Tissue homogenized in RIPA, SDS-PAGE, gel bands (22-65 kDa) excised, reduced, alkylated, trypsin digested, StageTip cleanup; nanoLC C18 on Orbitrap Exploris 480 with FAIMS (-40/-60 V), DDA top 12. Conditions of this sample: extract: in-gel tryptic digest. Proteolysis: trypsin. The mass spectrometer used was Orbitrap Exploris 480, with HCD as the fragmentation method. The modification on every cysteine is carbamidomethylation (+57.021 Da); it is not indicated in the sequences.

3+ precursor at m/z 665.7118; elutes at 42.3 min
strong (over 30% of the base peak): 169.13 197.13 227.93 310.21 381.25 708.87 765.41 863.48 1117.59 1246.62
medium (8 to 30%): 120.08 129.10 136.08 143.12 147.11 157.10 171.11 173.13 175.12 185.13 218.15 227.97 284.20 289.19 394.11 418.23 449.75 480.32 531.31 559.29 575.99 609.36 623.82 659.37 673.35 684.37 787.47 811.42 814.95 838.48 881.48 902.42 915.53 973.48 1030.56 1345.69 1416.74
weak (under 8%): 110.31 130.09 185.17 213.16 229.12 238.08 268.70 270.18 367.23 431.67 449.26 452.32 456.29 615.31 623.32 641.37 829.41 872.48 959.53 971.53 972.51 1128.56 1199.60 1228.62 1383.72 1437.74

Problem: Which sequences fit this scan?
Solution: VGIPVIAVESDQKQLEAAK, 0.99

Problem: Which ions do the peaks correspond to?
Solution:
- y1, 147.11
- y2, 218.15
- y3, 289.19
- y4, 418.23
- y5, 531.31
- y6, 659.37
- y7, 787.47
- y8, 915.53
- y9, 1030.56
- y10, 1117.59
- y10++, 559.29
- y11, 1246.62
- y11++, 623.82
- y12, 1345.69
- y12++, 673.35
- y13, 1416.74
- y13++, 708.87
- y14++, 765.41
- y15++, 814.95
- y16++, 863.48
- y16+++, 575.99
- b2, 157.10
- b3, 270.18
- b4, 367.23
- y1-NH3, 130.09
- y6-H2O, 641.37
- y8-H2O++, 449.26
- y8-NH3++, 449.75
- y11-H2O, 1228.62
- y11-NH3++, 615.31
- a2, 129.10
- internal-GI-CO, 143.12
- internal-PV-CO, 169.13
- internal-GI, 171.11
- internal-IA, 185.13
- internal-VI-CO, 185.17
- internal-PV, 197.13
- internal-VI, 213.16
- internal-VE, 229.12
- internal-VIA, 284.20
- internal-IPV, 310.21
- internal-PVIA, 381.25
- internal-PVIAV, 480.32
- internal-PVIAVE, 609.36